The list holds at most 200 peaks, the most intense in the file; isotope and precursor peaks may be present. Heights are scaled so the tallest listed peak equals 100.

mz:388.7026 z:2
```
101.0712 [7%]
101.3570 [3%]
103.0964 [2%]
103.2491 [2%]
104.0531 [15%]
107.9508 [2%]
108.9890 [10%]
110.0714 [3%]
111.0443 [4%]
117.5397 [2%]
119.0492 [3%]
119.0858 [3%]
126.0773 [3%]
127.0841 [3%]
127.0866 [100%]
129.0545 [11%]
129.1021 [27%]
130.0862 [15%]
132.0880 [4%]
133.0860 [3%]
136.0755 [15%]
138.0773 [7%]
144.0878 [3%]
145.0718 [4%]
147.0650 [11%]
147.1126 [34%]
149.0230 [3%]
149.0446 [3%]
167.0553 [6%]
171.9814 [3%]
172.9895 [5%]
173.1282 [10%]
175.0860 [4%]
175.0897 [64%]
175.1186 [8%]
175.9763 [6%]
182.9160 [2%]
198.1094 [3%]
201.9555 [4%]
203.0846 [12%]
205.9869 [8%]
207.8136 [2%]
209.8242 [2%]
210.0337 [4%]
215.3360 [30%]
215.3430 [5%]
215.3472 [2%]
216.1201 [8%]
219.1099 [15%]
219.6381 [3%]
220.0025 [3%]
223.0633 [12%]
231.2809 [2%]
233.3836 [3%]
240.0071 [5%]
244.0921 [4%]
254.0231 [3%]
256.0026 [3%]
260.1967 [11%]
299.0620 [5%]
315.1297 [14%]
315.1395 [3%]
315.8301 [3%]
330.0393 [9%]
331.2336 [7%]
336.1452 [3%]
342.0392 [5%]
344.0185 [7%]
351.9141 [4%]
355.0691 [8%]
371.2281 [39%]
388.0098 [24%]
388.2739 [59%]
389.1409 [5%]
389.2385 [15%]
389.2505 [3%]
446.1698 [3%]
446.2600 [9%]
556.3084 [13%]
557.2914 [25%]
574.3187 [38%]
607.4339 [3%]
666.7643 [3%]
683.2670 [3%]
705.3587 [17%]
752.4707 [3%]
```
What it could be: {"AMQDAIK": "high"}
Modifications: none | Elemental formula: C32H57N9O11S | Precursor mass error: +1.1 ppm | Explained intensity: 35% | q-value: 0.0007 | Species: Synechocystis sp. | Order not shown by the fragments: none
Fragment ions: Imm-Q 101.0712, Imm-M 104.0531, y1-H2O 129.1021, y1-NH3 130.0862, y1 147.1126, a2 175.0897, b2 203.0846, y2 260.1967, int. QDA 315.1297, y3 331.2336, b4 446.1698, y4 446.2600, y5-H2O 556.3084, y5-NH3 557.2914, y5 574.3187, y6 705.3587

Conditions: The sample was sourced from Synechocystis sp. PCC 6803. Experimental condition: strain: PCC 6803 wild type; material: cells; genotype: wild type carrying rhamnose-inducible FLAG-tagged protein plasmid; medium: CD medium, high-density cultivation; time: 24 h after rhamnose induction; extract: anti-FLAG co-immunoprecipitation eluate. Protein cleavage by trypsin. Instrument | Q Exactive HF. Note that fragments of known charge are reported as if singly charged.